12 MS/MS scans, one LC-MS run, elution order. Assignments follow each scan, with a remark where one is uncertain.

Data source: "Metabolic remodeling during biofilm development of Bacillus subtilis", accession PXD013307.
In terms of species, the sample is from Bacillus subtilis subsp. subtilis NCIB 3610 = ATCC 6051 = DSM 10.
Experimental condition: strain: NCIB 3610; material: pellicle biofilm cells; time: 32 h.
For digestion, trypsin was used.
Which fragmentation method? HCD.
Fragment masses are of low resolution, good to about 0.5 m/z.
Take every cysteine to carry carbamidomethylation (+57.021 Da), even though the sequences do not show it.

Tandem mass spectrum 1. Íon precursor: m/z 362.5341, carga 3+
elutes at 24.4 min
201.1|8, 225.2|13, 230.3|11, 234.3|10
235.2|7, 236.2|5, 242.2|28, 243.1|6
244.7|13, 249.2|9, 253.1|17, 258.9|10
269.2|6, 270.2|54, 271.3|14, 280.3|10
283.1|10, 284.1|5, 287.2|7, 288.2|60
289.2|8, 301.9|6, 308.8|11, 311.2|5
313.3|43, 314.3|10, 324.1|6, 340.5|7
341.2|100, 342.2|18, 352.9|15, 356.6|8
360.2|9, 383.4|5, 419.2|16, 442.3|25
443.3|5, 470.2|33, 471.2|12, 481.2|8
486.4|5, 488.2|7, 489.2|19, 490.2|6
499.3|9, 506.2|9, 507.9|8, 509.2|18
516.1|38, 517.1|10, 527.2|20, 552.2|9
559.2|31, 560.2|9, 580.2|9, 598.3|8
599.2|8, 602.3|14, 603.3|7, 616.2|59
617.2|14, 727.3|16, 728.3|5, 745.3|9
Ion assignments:
* 341.2 = b3
* 288.2 = y2
* 616.2 = y6
* 270.2 = b2
* 313.3 = a3
* 470.2 = b4
* 559.2 = y5
* 242.2 = a2
* 442.3 = a4
* 527.2 = b5
* 509.2 = b5-H2O
* 253.1 = b2-NH3
* 419.2 = y3
* 617.2 = y6 M+1
* 244.7 = y4 2+
* 308.8 = y6 2+
* 280.3 = y5 2+
* 745.3 = y7
* 560.2 = y5 M+1
* 356.6 = precursor-H2O 3+
* 598.3 = b6
* 488.2 = y4
* 324.1 = b3-NH3
Suggested sequence: RIAEGAS(-h2o)MLR
Assignment confidence: strong
PTMs: dehydration on S7
Species: Bacillus subtilis
Precursor neutral mass: 1084.580 Da

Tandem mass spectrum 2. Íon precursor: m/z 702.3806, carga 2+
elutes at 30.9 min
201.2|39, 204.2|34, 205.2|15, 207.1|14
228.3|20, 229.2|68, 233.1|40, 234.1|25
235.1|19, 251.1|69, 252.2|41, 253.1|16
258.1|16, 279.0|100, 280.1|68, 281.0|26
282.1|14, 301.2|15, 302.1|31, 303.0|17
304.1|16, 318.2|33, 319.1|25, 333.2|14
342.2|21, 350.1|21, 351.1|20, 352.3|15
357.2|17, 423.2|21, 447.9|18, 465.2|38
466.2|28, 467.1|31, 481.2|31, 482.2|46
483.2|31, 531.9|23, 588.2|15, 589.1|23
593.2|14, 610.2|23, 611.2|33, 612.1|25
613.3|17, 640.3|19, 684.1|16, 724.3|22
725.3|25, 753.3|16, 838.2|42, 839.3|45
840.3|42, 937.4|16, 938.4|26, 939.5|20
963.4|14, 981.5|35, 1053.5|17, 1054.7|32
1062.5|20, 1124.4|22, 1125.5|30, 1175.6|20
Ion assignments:
* 229.2 = b2
* 482.2 = y8 2+
* 201.2 = a2
* 981.5 = b9
* 531.9 = y9 2+
* 342.2 = b3
* 423.2 = y3 or b4-H2O
* 1175.6 = y10
* 1062.5 = y9
* 258.1 = y2-H2O
* 963.4 = y8
Suggested sequence: VEIVTRPAN(deam)FEK
Assignment confidence: very weak
Precursor neutral mass: 1402.747 Da

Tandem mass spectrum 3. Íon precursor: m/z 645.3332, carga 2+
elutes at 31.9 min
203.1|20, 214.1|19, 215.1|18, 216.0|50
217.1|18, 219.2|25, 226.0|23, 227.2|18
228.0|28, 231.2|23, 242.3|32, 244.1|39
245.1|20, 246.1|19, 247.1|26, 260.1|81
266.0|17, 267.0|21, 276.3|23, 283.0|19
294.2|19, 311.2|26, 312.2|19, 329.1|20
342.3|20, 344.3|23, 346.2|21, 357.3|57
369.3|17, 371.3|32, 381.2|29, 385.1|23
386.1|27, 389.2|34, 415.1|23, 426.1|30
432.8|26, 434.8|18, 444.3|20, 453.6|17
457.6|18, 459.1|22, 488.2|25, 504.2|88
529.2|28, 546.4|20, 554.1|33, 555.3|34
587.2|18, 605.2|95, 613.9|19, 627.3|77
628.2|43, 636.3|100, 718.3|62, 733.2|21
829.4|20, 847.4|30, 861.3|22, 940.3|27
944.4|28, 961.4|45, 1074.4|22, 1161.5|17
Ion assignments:
* 636.3 = precursor-H2O 2+
* 605.2 = y5
* 504.2 = y4
* 260.1 = y2
* 718.3 = y6
* 216.0 = b2
* 961.4 = y8
* 389.2 = y3
* 426.1 = b4-NH3
* 847.4 = y7
* 944.4 = y8-NH3
* 311.2 = b3-H2O
* 415.1 = a4 or y7-H2O 2+
* 1074.4 = y9
* 829.4 = y7-H2O
* 329.1 = b3
* 587.2 = y5-H2O
* 1161.5 = y10
Suggested sequence: QSINELTN(deam)EIK
Assignment confidence: very strong
PTMs: deamidation on N8
Species: Bacillus subtilis
Precursor neutral mass: 1288.652 Da

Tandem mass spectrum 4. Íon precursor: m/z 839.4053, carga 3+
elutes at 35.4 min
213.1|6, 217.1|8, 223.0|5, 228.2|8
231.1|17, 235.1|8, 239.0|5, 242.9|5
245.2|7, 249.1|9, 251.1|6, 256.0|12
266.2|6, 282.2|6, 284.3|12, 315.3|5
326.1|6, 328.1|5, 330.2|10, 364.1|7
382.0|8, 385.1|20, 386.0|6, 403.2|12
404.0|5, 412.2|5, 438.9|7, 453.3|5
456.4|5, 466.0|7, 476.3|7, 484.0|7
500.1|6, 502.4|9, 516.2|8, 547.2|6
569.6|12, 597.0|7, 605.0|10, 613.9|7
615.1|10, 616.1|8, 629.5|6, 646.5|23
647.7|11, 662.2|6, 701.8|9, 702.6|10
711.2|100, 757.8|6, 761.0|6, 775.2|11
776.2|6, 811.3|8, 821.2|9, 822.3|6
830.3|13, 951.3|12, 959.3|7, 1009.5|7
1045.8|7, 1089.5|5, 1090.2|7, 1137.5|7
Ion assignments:
* 711.2 = y12 2+
* 646.5 = y5
* 385.1 = b4-H2O
* 256.0 = b3-H2O
* 284.3 = y2
* 951.3 = y16 2+
* 403.2 = b4
* 615.1 = b6
* 502.4 = b5
* 597.0 = b11 2+
* 386.0 = b4-H2O M+1
* 1089.5 = y9
* 412.2 = y3
Suggested sequence: GDTEVLMSYVPPHTNVEPHQHK as its M+1 isotope
Assignment confidence: weak
Other possibilities: GDTEVLMSYVPPHTN(deam)VEPHQHK - very weak
Deamidation and a 13C precursor both add about 1 Da.
Precursor neutral mass: 2515.194 Da (M+1 peak)

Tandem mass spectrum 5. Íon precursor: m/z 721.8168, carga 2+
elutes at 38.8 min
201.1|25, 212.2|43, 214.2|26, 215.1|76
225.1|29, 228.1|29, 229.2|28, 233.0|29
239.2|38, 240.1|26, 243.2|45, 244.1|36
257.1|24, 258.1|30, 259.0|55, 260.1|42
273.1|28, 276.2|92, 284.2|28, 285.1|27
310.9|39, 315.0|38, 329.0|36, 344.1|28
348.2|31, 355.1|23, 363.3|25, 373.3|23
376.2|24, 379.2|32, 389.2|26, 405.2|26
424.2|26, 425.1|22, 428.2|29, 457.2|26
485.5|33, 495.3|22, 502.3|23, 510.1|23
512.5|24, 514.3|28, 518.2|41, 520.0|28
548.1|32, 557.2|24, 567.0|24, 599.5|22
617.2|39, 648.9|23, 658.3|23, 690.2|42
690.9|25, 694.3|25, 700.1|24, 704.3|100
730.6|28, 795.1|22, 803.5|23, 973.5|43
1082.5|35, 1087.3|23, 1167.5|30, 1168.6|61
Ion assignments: -
Suggested sequence: unidentified
Precursor neutral mass: 1441.619 Da

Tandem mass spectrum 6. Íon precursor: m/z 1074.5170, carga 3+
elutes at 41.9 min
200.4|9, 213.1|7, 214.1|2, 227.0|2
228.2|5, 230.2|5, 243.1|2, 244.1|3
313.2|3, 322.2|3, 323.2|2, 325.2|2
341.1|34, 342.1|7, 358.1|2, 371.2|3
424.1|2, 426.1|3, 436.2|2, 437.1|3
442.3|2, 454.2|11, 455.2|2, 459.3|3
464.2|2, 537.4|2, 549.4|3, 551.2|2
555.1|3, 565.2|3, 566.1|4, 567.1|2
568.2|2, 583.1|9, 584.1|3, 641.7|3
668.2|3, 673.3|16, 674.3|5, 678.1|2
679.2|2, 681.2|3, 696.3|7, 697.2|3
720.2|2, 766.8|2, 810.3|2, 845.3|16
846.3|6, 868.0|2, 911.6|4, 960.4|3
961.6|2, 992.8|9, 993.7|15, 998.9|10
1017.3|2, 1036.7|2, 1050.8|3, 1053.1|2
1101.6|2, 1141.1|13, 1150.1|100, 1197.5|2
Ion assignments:
* 1150.1 = y20 2+
* 341.1 = b6 2+
* 673.3 = y5
* 845.3 = y7
* 993.7 = y17 2+
* 1141.1 = y20-H2O 2+
* 998.9 = y26 3+
* 846.3 = y7 M+1
* 230.2 = y3 2+
* 674.3 = y5 M+1
* 228.2 = b2
* 681.2 = b6
* 322.2 = y2
* 960.4 = y8
* 1050.8 = y18 2+
* 459.3 = y3
* 568.2 = b5
* 325.2 = b3
* 810.3 = b7
* 551.2 = b5-NH3
Suggested sequence: NLPDQLELPTDYSR(cit)PAEPSHDGDTIHFR
Assignment confidence: moderate
Other possibilities: NLPDQLELPTDYSRPAEPSHDGDTIHFR as its M+1 isotope - very weak
Species: Bacillus subtilis
Precursor neutral mass: 3220.529 Da

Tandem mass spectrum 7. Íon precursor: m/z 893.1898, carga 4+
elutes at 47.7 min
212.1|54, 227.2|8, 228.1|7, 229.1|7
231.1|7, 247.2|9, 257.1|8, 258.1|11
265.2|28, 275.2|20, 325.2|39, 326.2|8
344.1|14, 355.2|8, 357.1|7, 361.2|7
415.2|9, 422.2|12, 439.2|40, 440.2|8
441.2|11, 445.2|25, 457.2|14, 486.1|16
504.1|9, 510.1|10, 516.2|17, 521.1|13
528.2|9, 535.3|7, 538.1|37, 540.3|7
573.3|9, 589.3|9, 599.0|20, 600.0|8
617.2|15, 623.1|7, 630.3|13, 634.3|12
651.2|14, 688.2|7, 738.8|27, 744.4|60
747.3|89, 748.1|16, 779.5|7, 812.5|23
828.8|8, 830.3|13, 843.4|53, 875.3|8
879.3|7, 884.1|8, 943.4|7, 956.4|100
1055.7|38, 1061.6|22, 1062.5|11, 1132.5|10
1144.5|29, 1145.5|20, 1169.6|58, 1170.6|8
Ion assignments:
* 956.4 = y9
* 744.4 = y14 2+
* 843.4 = y8 or y16 2+
* 422.2 = y8 2+
* 528.2 = y5
* 415.2 = y4
* 943.4 = b17 2+
Suggested sequence: DLLKEIGGNVHFEN(deam)GEMVVDPTSMISMPLPNGK
Assignment confidence: weak
Other possibilities: DLLKEIGGN(deam)VHFENGEMVVDPTSMISMPLPNGK - very weak
The doubt is over which residue is modified.
Precursor neutral mass: 3568.730 Da

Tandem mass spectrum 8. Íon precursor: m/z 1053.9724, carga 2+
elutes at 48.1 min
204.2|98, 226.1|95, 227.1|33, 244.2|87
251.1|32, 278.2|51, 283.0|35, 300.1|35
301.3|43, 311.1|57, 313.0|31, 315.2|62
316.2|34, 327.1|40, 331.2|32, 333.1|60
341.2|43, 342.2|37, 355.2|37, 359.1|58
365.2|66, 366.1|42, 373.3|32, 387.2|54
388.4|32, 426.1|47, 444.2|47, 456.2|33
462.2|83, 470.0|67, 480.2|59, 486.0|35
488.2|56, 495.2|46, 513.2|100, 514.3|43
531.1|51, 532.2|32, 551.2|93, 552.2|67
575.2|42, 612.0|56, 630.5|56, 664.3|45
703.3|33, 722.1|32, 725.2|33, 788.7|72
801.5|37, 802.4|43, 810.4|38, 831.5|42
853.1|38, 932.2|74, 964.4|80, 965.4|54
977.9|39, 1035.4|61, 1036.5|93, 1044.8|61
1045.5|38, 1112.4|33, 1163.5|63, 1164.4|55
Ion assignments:
* 226.1 = b2-H2O
* 551.2 = y4
* 244.2 = b2
* 964.4 = y7
* 365.2 = y3
* 359.1 = b3
* 488.2 = b4
* 965.4 = y7 M+1
* 278.2 = y2
* 664.3 = y5
* 801.5 = y6
* 331.2 = a3
Suggested sequence: DKDEQTDYFYHLWSMK as its M+1 isotope
Assignment confidence: very strong
PTMs: none
Species: Bacillus subtilis
Precursor neutral mass: 2105.930 Da (M+1 peak)

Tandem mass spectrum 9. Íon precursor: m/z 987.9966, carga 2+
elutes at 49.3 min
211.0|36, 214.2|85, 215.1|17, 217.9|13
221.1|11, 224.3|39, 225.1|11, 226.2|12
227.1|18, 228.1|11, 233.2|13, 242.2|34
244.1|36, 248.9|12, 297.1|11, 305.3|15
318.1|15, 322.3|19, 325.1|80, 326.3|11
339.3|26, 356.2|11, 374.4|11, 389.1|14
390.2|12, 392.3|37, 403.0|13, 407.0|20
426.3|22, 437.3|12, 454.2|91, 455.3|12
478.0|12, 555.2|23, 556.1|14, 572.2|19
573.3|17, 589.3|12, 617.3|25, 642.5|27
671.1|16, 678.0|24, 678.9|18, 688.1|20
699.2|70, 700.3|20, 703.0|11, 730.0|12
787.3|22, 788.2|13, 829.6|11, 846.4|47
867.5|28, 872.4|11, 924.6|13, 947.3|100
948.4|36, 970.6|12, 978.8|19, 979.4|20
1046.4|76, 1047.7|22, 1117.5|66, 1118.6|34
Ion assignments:
* 947.3 = y9
* 214.2 = a2
* 1046.4 = y10
* 699.2 = y7
* 1117.5 = y11
* 846.4 = y8
* 224.3 = b2-H2O
* 392.3 = y4
* 948.4 = y9 M+1
* 242.2 = b2
* 1118.6 = y11 M+1
* 867.5 = y16 2+
* 642.5 = y6
* 339.3 = b3
* 555.2 = y5
* 700.3 = y7 M+1
* 305.3 = y3
* 217.9 = y2
Suggested sequence: QLPLNEYAVTFGSYSSAK
Assignment confidence: very strong
PTMs: none
Species: Bacillus subtilis
Precursor neutral mass: 1973.979 Da

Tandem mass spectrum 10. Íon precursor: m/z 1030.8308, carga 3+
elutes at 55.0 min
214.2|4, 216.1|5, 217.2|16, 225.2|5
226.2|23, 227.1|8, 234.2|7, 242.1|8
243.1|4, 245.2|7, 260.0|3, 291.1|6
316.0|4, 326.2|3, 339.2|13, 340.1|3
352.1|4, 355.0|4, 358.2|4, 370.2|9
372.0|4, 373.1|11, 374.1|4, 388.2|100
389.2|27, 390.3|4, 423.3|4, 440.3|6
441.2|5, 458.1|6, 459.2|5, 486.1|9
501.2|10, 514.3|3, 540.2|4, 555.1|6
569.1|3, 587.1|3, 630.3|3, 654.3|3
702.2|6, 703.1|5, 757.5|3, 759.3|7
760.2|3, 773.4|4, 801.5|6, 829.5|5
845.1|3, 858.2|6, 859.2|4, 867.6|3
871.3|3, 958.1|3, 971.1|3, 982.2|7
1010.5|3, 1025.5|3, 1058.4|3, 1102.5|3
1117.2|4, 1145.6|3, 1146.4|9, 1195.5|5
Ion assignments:
* 388.2 = y4
* 389.2 = y4 M+1
* 217.2 = a2 or y2-NH3
* 373.1 = b3
* 501.2 = y5
* 1146.4 = b10-NH3
* 486.1 = b4
* 370.2 = y4-H2O
* 234.2 = y2
* 245.2 = b2
* 759.3 = y7
* 801.5 = b7
* 291.1 = y3
* 216.1 = y2-H2O
* 1117.2 = b19 2+
* 374.1 = b3 M+1
* 630.3 = y6
* 760.2 = y7 M+1
Suggested sequence: FPQLTDVSFQSQN(deam)HTWDTVVEEIPGSK
Assignment confidence: weak
Other possibilities: FPQLTDVSFQ(deam)SQNHTWDTVVEEIPGSK - very weak; FPQLTDVSFQSQ(deam)NHTWDTVVEEIPGSK - very weak
The doubt is over which residue is modified.
Species: Bacillus subtilis
Precursor neutral mass: 3089.471 Da

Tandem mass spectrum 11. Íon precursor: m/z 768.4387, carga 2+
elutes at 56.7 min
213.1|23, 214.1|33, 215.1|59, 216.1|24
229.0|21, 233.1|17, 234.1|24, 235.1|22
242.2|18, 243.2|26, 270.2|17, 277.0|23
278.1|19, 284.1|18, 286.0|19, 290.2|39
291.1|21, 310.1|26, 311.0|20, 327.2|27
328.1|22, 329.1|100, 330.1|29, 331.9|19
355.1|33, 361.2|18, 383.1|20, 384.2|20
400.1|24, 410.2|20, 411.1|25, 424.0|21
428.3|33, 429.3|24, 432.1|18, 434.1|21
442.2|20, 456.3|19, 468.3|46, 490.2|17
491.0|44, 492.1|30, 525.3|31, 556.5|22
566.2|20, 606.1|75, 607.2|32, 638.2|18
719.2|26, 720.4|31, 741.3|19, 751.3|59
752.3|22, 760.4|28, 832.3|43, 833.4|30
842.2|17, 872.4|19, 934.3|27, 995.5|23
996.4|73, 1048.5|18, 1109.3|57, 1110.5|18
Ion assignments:
* 329.1 = b3
* 606.1 = y6
* 215.1 = b2
* 491.0 = y5
* 832.3 = y8
* 428.3 = b4
* 607.2 = y6 M+1
* 833.4 = y8 M+1
* 719.2 = y7
* 411.1 = b4-NH3
* 400.1 = a4
* 234.1 = y2
* 995.5 = y9
* 434.1 = y4
* 410.2 = b4-H2O
Suggested sequence: TLNVLYLIN(deam)GSISK
Assignment confidence: strong
PTMs: deamidation on N9
Species: Bacillus subtilis
Precursor neutral mass: 1534.863 Da

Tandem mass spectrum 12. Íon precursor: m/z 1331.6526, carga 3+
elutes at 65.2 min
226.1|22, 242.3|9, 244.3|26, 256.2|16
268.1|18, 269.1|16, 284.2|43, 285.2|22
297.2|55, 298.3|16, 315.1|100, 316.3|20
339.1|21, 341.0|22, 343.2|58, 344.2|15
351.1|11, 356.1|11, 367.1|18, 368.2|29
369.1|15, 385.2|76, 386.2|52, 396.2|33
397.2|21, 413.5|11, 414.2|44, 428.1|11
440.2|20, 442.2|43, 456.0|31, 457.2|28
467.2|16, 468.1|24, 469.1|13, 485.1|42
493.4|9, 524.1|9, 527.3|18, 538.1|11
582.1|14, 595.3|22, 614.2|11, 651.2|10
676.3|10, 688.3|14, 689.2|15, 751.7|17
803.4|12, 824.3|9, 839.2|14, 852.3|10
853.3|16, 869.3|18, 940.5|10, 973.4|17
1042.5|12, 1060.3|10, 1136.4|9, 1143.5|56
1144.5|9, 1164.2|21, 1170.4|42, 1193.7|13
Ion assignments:
* 315.1 = b3
* 343.2 = y3
* 1143.5 = y20 2+
* 297.2 = b3-H2O
* 414.2 = b4
* 442.2 = y4
* 485.1 = b5
* 396.2 = b4-H2O
* 468.1 = b5-NH3
* 226.1 = b2-H2O
* 869.3 = b8
* 973.4 = y9
* 467.2 = b5-H2O
* 688.3 = y6
* 803.4 = y7
* 852.3 = b8-NH3
* 1136.4 = y10
Suggested sequence: ENAVAPWTPISSQYYPQLLEAVCTHYGIDMDVPVK as its M+1 isotope
Assignment confidence: strong
PTMs: only the fixed ones
Species: Bacillus subtilis
Precursor neutral mass: 3991.936 Da (M+1 peak)